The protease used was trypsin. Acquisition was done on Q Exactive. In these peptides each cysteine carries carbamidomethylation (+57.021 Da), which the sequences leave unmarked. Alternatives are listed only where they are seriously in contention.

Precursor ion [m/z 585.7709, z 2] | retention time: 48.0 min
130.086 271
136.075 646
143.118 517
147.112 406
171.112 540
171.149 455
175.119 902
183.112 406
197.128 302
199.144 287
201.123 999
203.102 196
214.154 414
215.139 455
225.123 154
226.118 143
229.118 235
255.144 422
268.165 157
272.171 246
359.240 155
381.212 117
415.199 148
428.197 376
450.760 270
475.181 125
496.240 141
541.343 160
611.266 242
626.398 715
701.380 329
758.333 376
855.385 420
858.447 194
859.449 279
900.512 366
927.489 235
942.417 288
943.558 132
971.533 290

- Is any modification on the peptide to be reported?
  Yes. The peptide carries the following: deamidation on N6.

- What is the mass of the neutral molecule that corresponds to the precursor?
  1169.527 Da, calculated as (m/z − 1.00728) × 2.

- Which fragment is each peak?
  m/z 130.086: y1-NH3
m/z 136.075: imm Y
m/z 147.112: y1
m/z 201.123: a2
m/z 229.118: b2
m/z 381.212: y3
m/z 428.197: y7^2+
m/z 475.181: PFN(deam)D internal
m/z 496.240: y4
m/z 611.266: y5
m/z 758.333: y6
m/z 855.385: y7
m/z 942.417: y8

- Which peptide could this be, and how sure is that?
  EVSPFN(deam)DYAK
Conf.: 99%

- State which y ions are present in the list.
  y1, y3, y4, y5, y6, y7 and y8.

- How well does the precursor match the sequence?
  The expected m/z is 585.7693, making the error +2.7 ppm.

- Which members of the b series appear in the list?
  b2.

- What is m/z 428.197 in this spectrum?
  That peak, m/z 428.197, is y7^2+: the last 7 residues (PFNDYAK), charge 2+.